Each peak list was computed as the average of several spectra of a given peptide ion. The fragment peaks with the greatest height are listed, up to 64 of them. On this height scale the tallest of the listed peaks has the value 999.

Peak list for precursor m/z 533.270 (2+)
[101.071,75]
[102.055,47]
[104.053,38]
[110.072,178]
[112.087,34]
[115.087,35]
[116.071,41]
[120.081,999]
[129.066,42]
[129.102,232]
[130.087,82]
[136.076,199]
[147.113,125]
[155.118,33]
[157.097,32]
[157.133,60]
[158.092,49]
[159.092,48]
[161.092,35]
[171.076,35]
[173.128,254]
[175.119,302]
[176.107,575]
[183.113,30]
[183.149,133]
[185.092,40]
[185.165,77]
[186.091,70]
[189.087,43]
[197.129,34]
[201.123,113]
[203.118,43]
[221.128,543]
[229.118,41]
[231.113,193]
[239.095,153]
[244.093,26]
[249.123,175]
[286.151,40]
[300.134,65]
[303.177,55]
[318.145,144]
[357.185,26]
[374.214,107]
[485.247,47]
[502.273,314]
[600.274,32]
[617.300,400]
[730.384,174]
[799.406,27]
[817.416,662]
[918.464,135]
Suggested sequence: FTSLDQAQR
Est. probability: 0.99
Modified residues: none; Formula: C45H72N14O16; Residues the ladder does not order: none
What each peak is: Imm-F 120.081, y7 817.416, a2 221.128, y5 617.300, y4 502.273, y1 175.119, internal SL-CO 173.128, b2-H2O 231.113, b2 249.123, y6 730.384, b3-H2O 318.145, y8 918.464, internal SL 201.123, y3 374.214, Imm-Q 101.071, y2 303.177, y1-NH3 158.092, y4-NH3 485.247, internal TS 189.087, internal LD 229.118, y2-NH3 286.151, internal TS-CO 161.092, internal TS-H2O 171.076, Imm-R-NH3 112.087, y5-NH3 600.274, internal SL-H2O 183.113, y7-H2O 799.406, internal DQ 244.093, y3-NH3 357.185

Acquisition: This sample is of Escherichia coli origin. Fragmentation = HCD.